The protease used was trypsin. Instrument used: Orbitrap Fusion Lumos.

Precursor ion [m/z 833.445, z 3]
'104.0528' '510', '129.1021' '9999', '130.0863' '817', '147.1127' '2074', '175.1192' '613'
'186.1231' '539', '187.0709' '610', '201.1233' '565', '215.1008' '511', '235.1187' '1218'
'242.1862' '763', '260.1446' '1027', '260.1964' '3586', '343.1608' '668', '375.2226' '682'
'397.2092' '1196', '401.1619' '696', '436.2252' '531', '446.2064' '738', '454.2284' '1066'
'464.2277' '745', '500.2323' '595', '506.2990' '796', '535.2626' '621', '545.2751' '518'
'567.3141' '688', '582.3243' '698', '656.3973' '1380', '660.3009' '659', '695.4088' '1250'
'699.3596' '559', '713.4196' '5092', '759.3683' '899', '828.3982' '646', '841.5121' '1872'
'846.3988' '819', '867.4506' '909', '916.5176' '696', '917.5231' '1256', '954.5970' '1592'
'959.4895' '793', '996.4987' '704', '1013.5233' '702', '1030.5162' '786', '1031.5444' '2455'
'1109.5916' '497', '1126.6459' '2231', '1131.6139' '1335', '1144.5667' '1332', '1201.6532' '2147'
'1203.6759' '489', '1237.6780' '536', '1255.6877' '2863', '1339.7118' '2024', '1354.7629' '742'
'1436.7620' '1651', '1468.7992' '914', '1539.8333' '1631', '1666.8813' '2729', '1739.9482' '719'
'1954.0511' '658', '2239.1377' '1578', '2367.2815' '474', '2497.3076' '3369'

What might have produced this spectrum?
MKGEVDVSLANVEGDLKGPALDIK - 0.99

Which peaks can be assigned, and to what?
y1-H2O = 129.1021 | y7 = 713.4196 | y2 = 260.1964 | y12 = 1255.6877 | y11 = 1126.6459 | y1 = 147.1127 | y8 = 841.5121 | y15 = 1539.8333 | y9 = 954.5970 | b22 = 2239.1377 | y6 = 656.3973 | b11 = 1144.5667 | y7-H2O = 695.4088 | internal-PALD = 397.2092 | b2 = 260.1446 | y14 = 1468.7992 | b7 = 759.3683 | b8 = 846.3988 | y1-NH3 = 130.0863 | b9 = 959.4895 | b10 = 1030.5162 | y2-H2O = 242.1862 | y13 = 1354.7629 | b4 = 446.2064 | y17 = 1739.9482 | y3 = 375.2226 | internal-NVE = 343.1608 | b6 = 660.3009 | y19 = 1954.0511 | b8-H2O = 828.3982 | internal-GE = 187.0709 | internal-SL = 201.1233 | internal-KG = 186.1231 | y12-H2O = 1237.6780 | b5 = 545.2751 | internal-VD = 215.1008 | Imm-M = 104.0528 | y23 = 2367.2815

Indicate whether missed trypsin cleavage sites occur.
2 skipped, after K2 and K17.

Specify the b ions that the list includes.
b2, b4, b5, b6, b7, b8, b9, b10, b11 and b22.